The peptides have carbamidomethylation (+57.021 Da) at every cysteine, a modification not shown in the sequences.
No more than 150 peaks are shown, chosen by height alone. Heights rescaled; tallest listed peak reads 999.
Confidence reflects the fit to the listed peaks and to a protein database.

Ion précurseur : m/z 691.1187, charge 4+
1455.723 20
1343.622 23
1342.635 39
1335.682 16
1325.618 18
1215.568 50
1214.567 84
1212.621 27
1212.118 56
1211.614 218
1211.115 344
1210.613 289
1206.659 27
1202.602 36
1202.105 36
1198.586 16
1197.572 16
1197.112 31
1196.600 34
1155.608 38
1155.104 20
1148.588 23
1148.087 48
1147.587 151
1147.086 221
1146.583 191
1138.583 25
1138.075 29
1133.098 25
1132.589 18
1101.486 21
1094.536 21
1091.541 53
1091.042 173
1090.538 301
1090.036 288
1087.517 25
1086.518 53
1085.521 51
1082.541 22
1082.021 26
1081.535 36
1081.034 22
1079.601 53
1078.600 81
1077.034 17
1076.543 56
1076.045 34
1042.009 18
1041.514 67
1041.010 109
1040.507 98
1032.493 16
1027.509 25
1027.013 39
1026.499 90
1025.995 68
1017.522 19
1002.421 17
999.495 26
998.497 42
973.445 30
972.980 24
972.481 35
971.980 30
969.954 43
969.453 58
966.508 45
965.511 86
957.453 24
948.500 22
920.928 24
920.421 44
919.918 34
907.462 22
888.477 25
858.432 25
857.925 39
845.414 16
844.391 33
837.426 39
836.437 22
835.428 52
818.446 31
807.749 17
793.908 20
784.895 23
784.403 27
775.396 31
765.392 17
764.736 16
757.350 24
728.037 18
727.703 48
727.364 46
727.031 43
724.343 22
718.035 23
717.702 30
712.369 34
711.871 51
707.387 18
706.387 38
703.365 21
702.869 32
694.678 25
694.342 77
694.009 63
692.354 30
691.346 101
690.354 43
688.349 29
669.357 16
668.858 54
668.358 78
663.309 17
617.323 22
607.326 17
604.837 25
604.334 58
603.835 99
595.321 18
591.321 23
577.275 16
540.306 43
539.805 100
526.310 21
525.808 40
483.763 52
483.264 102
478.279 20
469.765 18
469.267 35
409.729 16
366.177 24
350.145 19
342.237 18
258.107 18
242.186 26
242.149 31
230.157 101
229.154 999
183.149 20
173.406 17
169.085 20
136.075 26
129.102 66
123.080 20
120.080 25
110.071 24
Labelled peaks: 229.154 -> y(2) +PL; 342.237 -> y(3) +I; 242.186 -> b(2) +KI; 591.321 -> b(5) +PHD; 818.446 -> b(7) +LN; 409.729 -> b(7)^2; 965.511 -> b(8) +F; 483.264 -> b(8)^2; 1078.600 -> b(9) +L; 539.805 -> b(9)^2; 1206.659 -> b(10) +Q; 603.835 -> b(10)^2; 668.358 -> b(11)^2 +E; 711.871 -> b(12)^2 +S; 857.925 -> b(14)^2 +YE; 907.462 -> b(15)^2 +V; 971.980 -> b(16)^2 +E; 1040.507 -> b(17)^2 +H; 694.009 -> b(17)^3; 1090.036 -> b(18)^2 +V; 727.031 -> b(18)^3; 1146.583 -> b(19)^2 +I; 1210.613 -> b(20)^2 +Q; 948.500 -> b(8)-NH3; 595.321 -> b(10)-NH3^2; 702.869 -> b(12)-H2O^2; 784.403 -> b(13)-H2O^2; 784.895 -> b(13)-NH3^2; 1081.034 -> b(18)-H2O^2; 1081.535 -> b(18)-NH3^2; 1138.075 -> b(19)-NH3^2; 1202.105 -> b(20)-NH3^2; 242.149 -> int LQ; 258.107 -> int QE; 350.145 -> int PHD; 366.177 -> int HDL; 478.279 -> int HVIQ; 577.275 -> int PHDLN; 724.343 -> int PHDLNF; 110.071 -> Imm-H; 120.080 -> Imm-F; 136.075 -> Imm-Y; 230.157 -> y(2) isotope; 483.763 -> b(8)^2 isotope; 540.306 -> b(9)^2 isotope; 604.334 -> b(10)^2 isotope; 604.837 -> b(10)^2 2nd isotope; 668.858 -> b(11)^2 isotope; 669.357 -> b(11)^2 2nd isotope; 694.342 -> b(17)^3 isotope; 694.678 -> b(17)^3 2nd isotope; 703.365 -> b(12)-H2O^2 isotope; 712.369 -> b(12)^2 isotope; 727.364 -> b(18)^3 isotope; 727.703 -> b(18)^3 2nd isotope; 728.037 -> b(18)^3 3rd isotope; 858.432 -> b(14)^2 isotope; 966.508 -> b(8) isotope; 972.481 -> b(16)^2 isotope; 972.980 -> b(16)^2 2nd isotope; 1041.010 -> b(17)^2 isotope; 1041.514 -> b(17)^2 2nd isotope; 1042.009 -> b(17)^2 3rd isotope; 1079.601 -> b(9) isotope; 1090.538 -> b(18)^2 isotope; 1091.042 -> b(18)^2 2nd isotope; 1091.541 -> b(18)^2 3rd isotope; 1138.583 -> b(19)-NH3^2 isotope; 1147.086 -> b(19)^2 isotope; 1147.587 -> b(19)^2 2nd isotope; 1148.087 -> b(19)^2 3rd isotope; 1202.602 -> b(20)-NH3^2 isotope; 1211.115 -> b(20)^2 isotope; 1211.614 -> b(20)^2 2nd isotope; 1212.118 -> b(20)^2 3rd isotope
Interpretation: KIPHDLNFLQESYEVEHVIQIPL (confidence 99%)
Modifications: none
Molecular formula: C128H197N31O37
Species: Saccharomyces cerevisiae
Neutral mass: 2760.446 Da
Termini: one end was not made by the enzyme

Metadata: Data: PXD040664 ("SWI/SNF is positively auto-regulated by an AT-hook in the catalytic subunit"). Sample source (organism): Saccharomyces cerevisiae. The study examines how the AT-hook in the catalytic subunit Snf2 regulates yeast SWI/SNF chromatin remodeling activity. Here, purified yeast SWI/SNF bound to nucleosomes was chemically crosslinked and analysed by crosslinking mass spectrometry to map contacts of the AT-hook with the SnAC and ATPase domains and with histones. Recorded for this sample: material: purified SWI/SNF complex bound to nucleosomes; treatment: BS3 crosslinking; dose: 115 uM BS3; time: 2 h crosslinking. Protease used: trypsin. Recorded with HCD fragmentation (instrument: LTQ Orbitrap Elite).